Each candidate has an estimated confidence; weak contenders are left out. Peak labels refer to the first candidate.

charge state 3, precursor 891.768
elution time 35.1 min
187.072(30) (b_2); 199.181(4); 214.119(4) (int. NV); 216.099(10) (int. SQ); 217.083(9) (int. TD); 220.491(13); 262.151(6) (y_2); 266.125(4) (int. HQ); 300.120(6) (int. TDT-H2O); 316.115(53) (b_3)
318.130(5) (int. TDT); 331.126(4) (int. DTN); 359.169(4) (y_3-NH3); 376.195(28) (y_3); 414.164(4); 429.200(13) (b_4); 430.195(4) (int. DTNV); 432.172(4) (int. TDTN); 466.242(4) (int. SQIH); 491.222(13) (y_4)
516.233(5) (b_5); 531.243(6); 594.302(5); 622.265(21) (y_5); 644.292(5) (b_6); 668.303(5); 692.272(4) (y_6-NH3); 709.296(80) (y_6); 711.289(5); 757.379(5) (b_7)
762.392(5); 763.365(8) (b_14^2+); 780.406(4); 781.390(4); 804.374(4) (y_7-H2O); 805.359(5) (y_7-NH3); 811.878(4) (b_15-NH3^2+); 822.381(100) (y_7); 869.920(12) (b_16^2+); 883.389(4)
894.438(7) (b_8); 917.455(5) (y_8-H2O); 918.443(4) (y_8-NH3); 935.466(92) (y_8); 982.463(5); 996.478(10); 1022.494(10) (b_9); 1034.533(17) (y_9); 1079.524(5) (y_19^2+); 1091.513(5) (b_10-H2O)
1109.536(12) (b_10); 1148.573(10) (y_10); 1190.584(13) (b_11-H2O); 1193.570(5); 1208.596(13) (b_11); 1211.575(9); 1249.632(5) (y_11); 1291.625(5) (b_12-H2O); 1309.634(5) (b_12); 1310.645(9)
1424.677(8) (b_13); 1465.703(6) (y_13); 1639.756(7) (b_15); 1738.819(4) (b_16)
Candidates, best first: {"DAEISQIHQSVTDTNVILSMDNSR": 0.99}
Molecular formula: C109H181N33O43S; Calculated mass: 2672.2712 Da; Share of listed intensity explained: 88%; From protein: Keratin, type II cytoskeletal 2 epidermal (KRT2, P35908); Position in protein: 318-341

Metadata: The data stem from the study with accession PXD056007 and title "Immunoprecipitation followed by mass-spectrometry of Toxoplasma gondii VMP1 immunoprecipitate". Organism of origin: Toxoplasma gondii RH. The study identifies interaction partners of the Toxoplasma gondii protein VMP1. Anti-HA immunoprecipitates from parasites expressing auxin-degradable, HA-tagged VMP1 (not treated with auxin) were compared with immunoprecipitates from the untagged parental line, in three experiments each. Recorded for this sample: strain: RH TIR1; material: tachyzoites grown in human foreskin fibroblasts; genotype: parental (RHTIR1); treatment: no auxin (IAA); time: 48 h post-infection; extract: anti-HA immunoprecipitate. The peptides result from digestion with trypsin. Fragmentation was carried out by HCD, with Q Exactive HF as the instrument.